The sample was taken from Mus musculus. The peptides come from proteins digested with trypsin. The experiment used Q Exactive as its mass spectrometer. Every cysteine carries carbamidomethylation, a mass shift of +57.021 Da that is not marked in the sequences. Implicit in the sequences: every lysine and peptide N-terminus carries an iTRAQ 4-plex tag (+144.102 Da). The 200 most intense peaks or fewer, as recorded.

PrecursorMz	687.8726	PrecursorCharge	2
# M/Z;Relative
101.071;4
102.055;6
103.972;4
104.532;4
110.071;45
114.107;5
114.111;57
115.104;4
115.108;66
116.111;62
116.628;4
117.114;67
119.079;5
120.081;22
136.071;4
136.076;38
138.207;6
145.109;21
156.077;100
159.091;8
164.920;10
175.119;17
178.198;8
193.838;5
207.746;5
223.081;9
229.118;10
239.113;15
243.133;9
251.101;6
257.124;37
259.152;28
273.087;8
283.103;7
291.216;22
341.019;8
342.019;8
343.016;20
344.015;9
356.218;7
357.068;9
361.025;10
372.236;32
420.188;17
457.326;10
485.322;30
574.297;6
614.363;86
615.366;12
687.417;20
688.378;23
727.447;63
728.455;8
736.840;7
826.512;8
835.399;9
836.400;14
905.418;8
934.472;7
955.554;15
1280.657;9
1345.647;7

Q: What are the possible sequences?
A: NLLELVEYTH
Assignment confidence: confident, 99%

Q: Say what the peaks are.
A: 102.055 E immonium | 110.071 H immonium | 114.107 reporter ion | 114.111 reporter ion | 115.104 reporter ion | 115.108 reporter ion | 116.111 reporter ion | 117.114 reporter ion | 136.076 Y immonium | 145.109 cleaved tag | 156.077 y1 | 229.118 internal-VE | 239.113 y2-H2O | 243.133 internal-LE | 257.124 y2 | 259.152 b1 | 356.218 internal-LLE | 372.236 b2 | 420.188 y3 | 457.326 a3 | 485.322 b3 | 614.363 b4 | 615.366 b4 M+1 | 727.447 b5 | 728.455 b5 M+1 | 826.512 b6 | 955.554 b7

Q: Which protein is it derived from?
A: V-type proton ATPase 116 kDa subunit a 2 (Atp6v0a2, P15920), residues 121 to 130.

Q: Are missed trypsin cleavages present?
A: It has none.

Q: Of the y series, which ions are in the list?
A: y1, y2 and y3.

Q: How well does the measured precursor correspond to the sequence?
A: The calculated m/z equals 687.8729; accordingly, the error equals -0.4 ppm.